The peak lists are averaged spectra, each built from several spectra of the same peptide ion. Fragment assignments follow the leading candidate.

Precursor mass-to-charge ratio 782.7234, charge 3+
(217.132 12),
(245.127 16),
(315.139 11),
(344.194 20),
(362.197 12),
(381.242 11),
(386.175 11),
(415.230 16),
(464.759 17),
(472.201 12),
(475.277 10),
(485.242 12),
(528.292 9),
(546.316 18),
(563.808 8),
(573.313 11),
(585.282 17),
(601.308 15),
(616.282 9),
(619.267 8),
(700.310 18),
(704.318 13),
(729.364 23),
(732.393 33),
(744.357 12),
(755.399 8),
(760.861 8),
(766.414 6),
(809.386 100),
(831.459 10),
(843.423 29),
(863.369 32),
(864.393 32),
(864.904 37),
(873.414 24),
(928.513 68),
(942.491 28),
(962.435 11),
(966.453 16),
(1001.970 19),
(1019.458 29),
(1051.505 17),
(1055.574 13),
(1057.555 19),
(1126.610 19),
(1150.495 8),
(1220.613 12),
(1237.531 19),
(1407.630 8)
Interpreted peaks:
ion	m/z
y3 +C[+57.0215]HR	472.201
y4 +I	585.282
y5 +D	700.310
y6 +Y	863.369
y7 +V	962.435
y8 +G	1019.458
y9 +M	1150.495
y10 +S	1237.531
y10^2	619.267
y12 +GI	1407.630
y12^2	704.318
y13^2 +I	760.861
y14^2 +P	809.386
y15^2 +Q	873.414
y16^2 +W	966.453
y17^2 +A	1001.970
y18^2 +V	1051.505
b2 +IM	245.127
b3 +V	344.194
b4 +A	415.230
b5 +W	601.308
b6 +Q	729.364
y15-NH3^2	864.904
a2	217.132
a5	573.313
int. WQ	315.139
int. PIGI	381.242
int. AWQ	386.175
int. VAWQ	485.242
Assignment: IMVAWQPIGISMGVYDIC[+57.0215]HR
Match confidence: 99%
Chemical formula: C105H164N28O27S3; Calculated monoisotopic mass: 2345.1483 Da; Share of listed intensity explained: 60%; Bond coverage: 15 of 19; Residues the ladder does not order: I1-M2, G9-I10, C18-R20

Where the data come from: In terms of species, the sample is from Zea mays. Fragmentation technique: CID.